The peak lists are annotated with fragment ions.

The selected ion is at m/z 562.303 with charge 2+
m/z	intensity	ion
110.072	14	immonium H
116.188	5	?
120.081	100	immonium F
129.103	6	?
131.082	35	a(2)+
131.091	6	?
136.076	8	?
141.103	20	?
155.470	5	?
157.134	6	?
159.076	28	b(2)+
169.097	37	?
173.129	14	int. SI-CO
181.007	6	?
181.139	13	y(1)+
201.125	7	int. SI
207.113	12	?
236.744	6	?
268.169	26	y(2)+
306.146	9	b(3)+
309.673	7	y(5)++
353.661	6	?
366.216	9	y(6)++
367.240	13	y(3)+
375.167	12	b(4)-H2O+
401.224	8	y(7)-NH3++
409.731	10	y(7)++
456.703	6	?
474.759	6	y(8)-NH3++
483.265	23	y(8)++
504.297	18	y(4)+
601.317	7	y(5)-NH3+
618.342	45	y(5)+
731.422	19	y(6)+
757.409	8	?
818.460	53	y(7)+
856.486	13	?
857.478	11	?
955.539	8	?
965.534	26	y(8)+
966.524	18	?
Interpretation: SAFSINHVSR(+6) - high
Elemental formula: C42[13C]6H76N16O15
Monoisotopic mass: 1122.5877 Da
Intensity explained: 73%
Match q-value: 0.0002
Observed mass: 1122.591 Da
Order taken from the database: S1-A2

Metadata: Taxon: Homo sapiens. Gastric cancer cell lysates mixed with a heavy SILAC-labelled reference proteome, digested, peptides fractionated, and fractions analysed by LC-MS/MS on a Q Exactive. Experimental condition: strain: SNU-16; material: cells; health: stomach cancer; fraction: fraction 6. Protein digestion was performed with trypsin. The peptide ions were fragmented by HCD; the mass spectrometer was Q Exactive.